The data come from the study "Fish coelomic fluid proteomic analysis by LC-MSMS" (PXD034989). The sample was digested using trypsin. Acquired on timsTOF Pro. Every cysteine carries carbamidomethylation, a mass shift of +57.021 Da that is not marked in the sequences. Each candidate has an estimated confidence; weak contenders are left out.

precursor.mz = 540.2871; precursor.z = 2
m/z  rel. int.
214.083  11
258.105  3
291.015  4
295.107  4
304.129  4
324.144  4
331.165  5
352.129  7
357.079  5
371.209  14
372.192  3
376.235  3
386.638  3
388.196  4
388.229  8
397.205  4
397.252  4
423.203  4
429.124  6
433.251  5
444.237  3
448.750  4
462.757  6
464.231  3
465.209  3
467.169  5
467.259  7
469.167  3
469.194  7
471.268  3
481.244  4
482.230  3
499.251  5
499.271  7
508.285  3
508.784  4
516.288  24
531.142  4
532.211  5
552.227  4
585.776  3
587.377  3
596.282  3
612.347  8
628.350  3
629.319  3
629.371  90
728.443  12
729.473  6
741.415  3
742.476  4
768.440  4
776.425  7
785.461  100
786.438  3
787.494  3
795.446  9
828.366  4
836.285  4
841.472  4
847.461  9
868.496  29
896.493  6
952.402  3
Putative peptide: FM[+15.9949]GVLQNVR [very high, 99%]
Calculated monoisotopic mass: 1078.5594 Da | Explained intensity: 56%
Peak identities:
295.11	b2
352.13	b3
371.21	y3-NH3
388.23	y3
508.29	parent-CH4SO^2
516.29	y4
612.35	y5-NH3
629.37	y5
728.44	y6
768.44	y7-NH3
785.46	y7
868.50	y8-CH4SO